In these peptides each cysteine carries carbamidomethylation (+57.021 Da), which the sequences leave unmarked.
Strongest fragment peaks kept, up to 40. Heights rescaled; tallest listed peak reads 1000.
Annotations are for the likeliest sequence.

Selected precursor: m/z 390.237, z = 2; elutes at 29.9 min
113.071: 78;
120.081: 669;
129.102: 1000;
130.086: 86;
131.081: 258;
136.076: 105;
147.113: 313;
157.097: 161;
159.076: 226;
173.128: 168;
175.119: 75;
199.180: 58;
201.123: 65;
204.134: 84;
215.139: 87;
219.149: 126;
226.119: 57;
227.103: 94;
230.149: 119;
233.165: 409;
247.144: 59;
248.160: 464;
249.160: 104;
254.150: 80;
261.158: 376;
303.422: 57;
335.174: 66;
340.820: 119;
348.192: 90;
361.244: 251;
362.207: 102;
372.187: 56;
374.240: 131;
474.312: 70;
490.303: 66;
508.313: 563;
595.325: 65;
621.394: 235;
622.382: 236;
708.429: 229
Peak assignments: 147.113 y1, 248.160 y2, 361.244 y3, 508.313 y4, 621.394 y5, 708.429 y6, 159.076 b2, 129.102 y1-H2O, 130.086 y1-NH3, 230.149 y2-H2O, 490.303 y4-H2O, 254.150 b3-H2O, 131.081 a2, 173.128 internal SI-CO, 201.123 internal SI, 215.139 internal LT, 233.165 internal IF-CO, 261.158 internal IF, 348.192 internal SIF, 362.207 internal FLT, 120.081 F immonium
Best hit: ASIFLTK
P(correct): 99%
Molecular formula: C37H62N8O10
Theoretical neutral mass: 778.4589 Da
Bond coverage: 6 of 6
Measured neutral mass: 778.459 Da
Cleavage: one end was not made by the enzyme

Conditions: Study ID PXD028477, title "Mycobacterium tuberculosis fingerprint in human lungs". Species in the dataset: Homo sapiens and Mycobacterium tuberculosis H37Rv. Recorded for this sample: material: exhaled breath condensate; extract: total protein, trypsin digest. enzyme=trypsin. Tandem mass spectra were obtained on Q Exactive HF-X.